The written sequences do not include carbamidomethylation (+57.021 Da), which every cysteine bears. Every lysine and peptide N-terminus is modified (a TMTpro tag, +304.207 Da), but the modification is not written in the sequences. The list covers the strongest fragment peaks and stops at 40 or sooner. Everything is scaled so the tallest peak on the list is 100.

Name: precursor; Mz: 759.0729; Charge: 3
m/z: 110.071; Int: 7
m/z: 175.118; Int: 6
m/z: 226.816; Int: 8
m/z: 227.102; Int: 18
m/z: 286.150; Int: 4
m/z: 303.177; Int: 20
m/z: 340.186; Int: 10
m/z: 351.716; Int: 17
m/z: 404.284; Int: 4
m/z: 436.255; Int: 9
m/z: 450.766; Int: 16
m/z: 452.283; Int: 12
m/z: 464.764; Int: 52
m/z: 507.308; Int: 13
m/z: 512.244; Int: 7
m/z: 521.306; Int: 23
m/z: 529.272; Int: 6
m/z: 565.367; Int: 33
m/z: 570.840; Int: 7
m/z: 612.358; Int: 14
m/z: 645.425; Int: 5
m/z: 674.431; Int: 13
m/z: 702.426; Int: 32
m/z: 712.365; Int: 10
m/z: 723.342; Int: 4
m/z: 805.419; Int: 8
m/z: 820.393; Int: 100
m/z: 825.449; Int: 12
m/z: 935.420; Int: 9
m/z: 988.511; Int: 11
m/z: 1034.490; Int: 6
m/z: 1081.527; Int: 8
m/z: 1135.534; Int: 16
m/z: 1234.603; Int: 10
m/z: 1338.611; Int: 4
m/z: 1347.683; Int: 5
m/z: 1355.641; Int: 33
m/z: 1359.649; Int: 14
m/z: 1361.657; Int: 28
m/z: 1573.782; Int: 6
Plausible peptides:
#1 FLHPEIVTVDPGYAEAGR	0.99
Precursor mass error: -0.0 ppm
Explained intensity: 68%
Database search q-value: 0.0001
Order taken from the database: P4-E5, G12-E15, A16-G17
Peak labels: imm H 110.071 | y1 175.118 | internal PE 227.102 | y3-NH3 286.150 | y3 303.177 | internal PEI 340.186 | b3 2+ 351.716 | b1 452.283 | b5 2+ 464.764 | b6 2+ 521.306 | b2 565.367 | b7 2+ 570.840 | b8-H2O 2+ 612.358 | a3 674.431 | b3 702.426 | y7 723.342 | y8 820.393 | y9 935.420 | y10 1034.490 | y11 1135.534 | y12 1234.603 | y13 1347.683 | y15 1573.782
Likely co-fragmented peptide: MFELYPEQR, 2+, precursor 758.89. Ions: y4 529.272 | b3 712.365 | y6 805.419 | b4 825.449 | b5 988.511 | y8 1081.527

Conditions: Protein cleavage by trypsin. Spectrometer: Orbitrap Fusion Lumos.